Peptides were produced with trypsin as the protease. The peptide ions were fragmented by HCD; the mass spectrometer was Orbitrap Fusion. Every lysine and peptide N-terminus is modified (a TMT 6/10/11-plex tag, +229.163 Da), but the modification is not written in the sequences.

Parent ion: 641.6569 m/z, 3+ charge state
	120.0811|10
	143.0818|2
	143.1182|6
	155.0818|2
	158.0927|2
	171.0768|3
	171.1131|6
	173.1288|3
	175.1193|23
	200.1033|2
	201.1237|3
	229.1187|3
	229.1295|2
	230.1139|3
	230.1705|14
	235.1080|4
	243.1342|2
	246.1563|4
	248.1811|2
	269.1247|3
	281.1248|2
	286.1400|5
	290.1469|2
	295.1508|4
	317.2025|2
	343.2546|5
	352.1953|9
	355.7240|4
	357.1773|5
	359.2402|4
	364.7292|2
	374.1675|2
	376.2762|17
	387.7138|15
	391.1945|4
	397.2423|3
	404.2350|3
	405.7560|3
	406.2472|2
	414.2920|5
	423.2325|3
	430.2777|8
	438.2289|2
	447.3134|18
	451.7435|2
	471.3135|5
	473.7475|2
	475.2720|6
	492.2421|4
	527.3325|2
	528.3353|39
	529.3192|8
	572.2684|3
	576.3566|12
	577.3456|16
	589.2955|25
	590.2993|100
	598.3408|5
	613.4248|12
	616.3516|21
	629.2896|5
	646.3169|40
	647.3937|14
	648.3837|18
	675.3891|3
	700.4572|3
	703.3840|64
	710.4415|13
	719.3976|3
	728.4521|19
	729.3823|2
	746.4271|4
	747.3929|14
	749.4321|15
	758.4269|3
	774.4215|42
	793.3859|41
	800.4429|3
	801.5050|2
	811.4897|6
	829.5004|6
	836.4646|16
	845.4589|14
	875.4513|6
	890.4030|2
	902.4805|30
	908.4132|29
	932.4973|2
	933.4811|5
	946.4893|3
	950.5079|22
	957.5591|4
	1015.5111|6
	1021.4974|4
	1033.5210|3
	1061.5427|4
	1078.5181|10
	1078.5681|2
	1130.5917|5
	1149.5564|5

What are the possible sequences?
SSADLAAGLDFGPTTDR [90%]

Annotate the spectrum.
590.30  b4
703.38  b5
774.42  b6
793.39  y7
646.32  y6
902.48  b8
908.41  y8
589.30  y5
175.12  y1
230.17  intact tag
845.46  b7
1078.52  y10
120.08  imm F
143.12  internal GL-CO
171.11  internal GL
475.27  b3
286.14  internal GLD
357.18  internal AGLD
1130.59  b10
1149.56  y11
629.29  y6-NH3
1021.50  y9
391.19  y3
492.24  y4
295.15  y5^2
746.43  a6
229.12  internal DL
572.27  y5-NH3
675.39  a5
201.12  internal DL-CO
404.24  b2
155.08  internal GP
290.15  y2
143.08  internal AA
374.17  y3-NH3
158.09  y1-NH3
317.20  b1
200.10  internal AAG
890.40  y8-H2O
Looks chimeric with: ALDSMQASLEAEAK (3+), giving y1 376.28, b2 414.29, y2 447.31, b3 529.32, y3 576.36, b4 616.35, y4 647.39, b5 747.39, b6 875.45, b7 946.49, b8 1033.52